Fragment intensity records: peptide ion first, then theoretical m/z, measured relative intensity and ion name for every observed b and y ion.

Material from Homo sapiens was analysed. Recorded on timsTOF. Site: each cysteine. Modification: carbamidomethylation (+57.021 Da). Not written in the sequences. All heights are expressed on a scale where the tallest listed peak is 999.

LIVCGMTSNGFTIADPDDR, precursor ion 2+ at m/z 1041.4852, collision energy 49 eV
290.146 999 y2
326.244 823 b3
486.274 999 b4
502.226 823 y4
617.253 626 y5
674.336 746 b6
688.290 724 y6
775.384 593 b7
862.416 439 b8
902.421 538 y8
1033.480 692 b10
1049.490 285 y9
1106.511 538 y10

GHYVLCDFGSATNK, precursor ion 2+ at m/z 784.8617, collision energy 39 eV
195.088 999 b2
358.151 449 b3
362.203 313 y3
457.219 428 b4
570.303 367 b5
724.362 435 y7
839.389 320 y8
845.361 306 b7
999.420 353 y9
1112.504 428 y10
1211.573 285 y11

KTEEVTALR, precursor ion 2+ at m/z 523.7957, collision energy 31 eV
460.288 592 y4
559.356 707 y5
587.304 338 b5
688.351 561 b6
688.399 999 y6
817.441 484 y7
872.472 515 b8
918.489 838 y8

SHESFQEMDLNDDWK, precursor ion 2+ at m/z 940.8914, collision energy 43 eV
225.098 999 b2
333.192 52 y2
563.246 132 y4
588.241 207 b5
677.289 304 y5
716.300 115 b6
790.373 339 y6
845.342 166 b7
905.400 241 y7
1036.440 304 y8
1091.410 161 b9
1165.483 132 y9
1204.494 184 b10
1548.591 126 b13

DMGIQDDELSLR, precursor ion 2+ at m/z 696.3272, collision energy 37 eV
175.119 709 y1
247.075 314 b2
288.203 556 y2
304.096 999 b3
375.235 798 y3
488.319 653 y4
545.239 902 b5
617.362 72 y5
732.389 322 y6
847.416 717 y7
975.474 774 y8
1088.558 354 y9
1145.580 274 y10

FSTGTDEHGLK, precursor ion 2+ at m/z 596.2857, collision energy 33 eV
317.218 999 y3
454.277 570 y4
583.320 675 y5
609.251 386 b6
698.347 289 y6
799.394 202 y7
856.416 902 y8
932.374 464 b9
957.464 272 y9
1044.496 456 y10

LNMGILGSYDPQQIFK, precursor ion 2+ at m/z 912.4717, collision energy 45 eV
294.181 734 y2
416.196 290 b4
529.280 640 b5
642.364 188 b6
699.386 751 b7
760.435 802 y6
786.418 692 b8
1064.508 376 b10
1125.557 999 y9
1182.579 188 y10
1295.663 230 y11
1408.747 299 y12

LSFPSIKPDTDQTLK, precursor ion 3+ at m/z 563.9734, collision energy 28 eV
532.277 663 b5
604.330 292 y5
623.338 752 y11²⁺
671.864 999 y12²⁺
705.378 433 y6
745.398 937 y13²⁺
788.914 672 y14²⁺
820.405 654 y7
917.457 831 y8
1045.552 566 y9
1201.610 80 b11
1245.668 601 y11